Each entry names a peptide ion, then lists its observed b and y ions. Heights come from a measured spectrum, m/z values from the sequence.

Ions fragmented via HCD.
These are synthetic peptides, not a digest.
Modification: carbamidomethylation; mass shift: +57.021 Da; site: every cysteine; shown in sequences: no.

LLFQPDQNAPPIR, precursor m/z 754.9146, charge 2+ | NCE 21
175.119; 6.8 = y1,
227.175; 13.4 = b2,
374.244; 10.4 = b3,
385.256; 2.6 = y3,
482.309; 33.6 = y4,
502.302; 29.0 = b4,
504.267; 11.1 = y9^2,
553.346; 3.8 = y5,
568.296; 15.0 = y10^2,
599.355; 0.5 = b5,
641.831; 32.1 = y11^2,
667.389; 3.2 = y6,
698.373; 4.4 = y12^2,
714.382; 1.4 = b6,
795.447; 2.4 = y7,
842.441; 0.6 = b7,
910.474; 2.1 = y8,
956.484; 0.8 = b8,
1007.527; 100.0 = y9,
1027.521; 18.0 = b9,
1124.573; 0.7 = b10,
1135.585; 8.8 = y10,
1282.654; 5.3 = y11,
1334.710; 4.4 = b12

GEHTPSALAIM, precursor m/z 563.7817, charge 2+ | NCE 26
150.058; 15.9 = y1,
187.071; 0.6 = b2,
263.142; 22.1 = y2,
334.180; 1.9 = y3,
397.196; 10.5 = b8^2,
425.178; 4.2 = b4,
432.714; 40.1 = b9^2,
489.256; 10.1 = b10^2,
605.333; 9.7 = y6,
609.263; 0.9 = b6,
680.300; 4.4 = b7,
793.384; 15.5 = b8,
864.421; 100.0 = b9,
940.492; 1.8 = y9,
977.505; 16.9 = b10

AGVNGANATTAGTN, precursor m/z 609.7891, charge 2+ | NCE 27
133.061; 100.0 = y1,
228.134; 9.4 = b3,
234.108; 23.2 = y2,
291.130; 22.4 = y3,
342.177; 8.2 = b4,
362.167; 8.7 = y4,
463.215; 12.3 = y5,
470.236; 5.1 = b6,
564.262; 11.7 = y6,
584.279; 5.5 = b7,
655.316; 12.1 = b8,
756.363; 7.0 = b9,
857.411; 4.6 = b10,
928.448; 8.6 = b11,
985.470; 10.4 = b12,
1086.517; 4.9 = b13